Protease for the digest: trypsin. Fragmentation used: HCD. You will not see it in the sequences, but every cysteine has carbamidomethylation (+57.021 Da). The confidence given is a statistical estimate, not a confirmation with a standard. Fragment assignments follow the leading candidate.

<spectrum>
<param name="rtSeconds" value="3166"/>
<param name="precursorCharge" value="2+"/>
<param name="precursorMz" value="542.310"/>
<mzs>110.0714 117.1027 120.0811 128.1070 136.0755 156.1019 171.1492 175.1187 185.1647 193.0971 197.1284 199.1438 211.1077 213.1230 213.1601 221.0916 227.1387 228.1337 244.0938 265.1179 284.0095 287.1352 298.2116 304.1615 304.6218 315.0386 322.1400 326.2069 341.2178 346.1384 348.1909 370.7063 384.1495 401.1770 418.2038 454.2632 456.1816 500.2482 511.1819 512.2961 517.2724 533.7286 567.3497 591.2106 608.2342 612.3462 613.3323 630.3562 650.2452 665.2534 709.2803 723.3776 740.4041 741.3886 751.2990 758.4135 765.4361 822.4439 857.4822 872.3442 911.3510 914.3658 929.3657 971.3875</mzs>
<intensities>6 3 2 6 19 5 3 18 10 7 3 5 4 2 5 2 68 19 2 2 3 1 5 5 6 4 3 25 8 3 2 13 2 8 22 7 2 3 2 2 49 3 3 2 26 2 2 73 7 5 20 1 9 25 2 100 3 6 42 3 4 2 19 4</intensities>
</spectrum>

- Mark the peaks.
  758.4135 is y6, 630.3562 is y5, 227.1387 is b2, 517.2724 is y4, 857.4822 is y7, 741.3886 is y6-17, 326.2069 is b3, 418.2038 is y3, 228.1337 is VQ internal, 175.1187 is y1, 370.7063 is y6-18(2+), 185.1647 is IV-28 internal, 740.4041 is y6-18, 401.1770 is y3-17, 341.2178 is IVQ internal, 454.2632 is b4, 304.1615 is y2, 298.2116 is a3, 213.1601 is IV internal, 199.1438 is a2, 500.2482 is y4-17, 567.3497 is b5, 613.3323 is y5-17, 612.3462 is y5-18, 244.0938 is NE internal, 287.1352 is y2-17

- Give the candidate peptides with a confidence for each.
  1. [Acetyl]-AIVQLVNER - 99%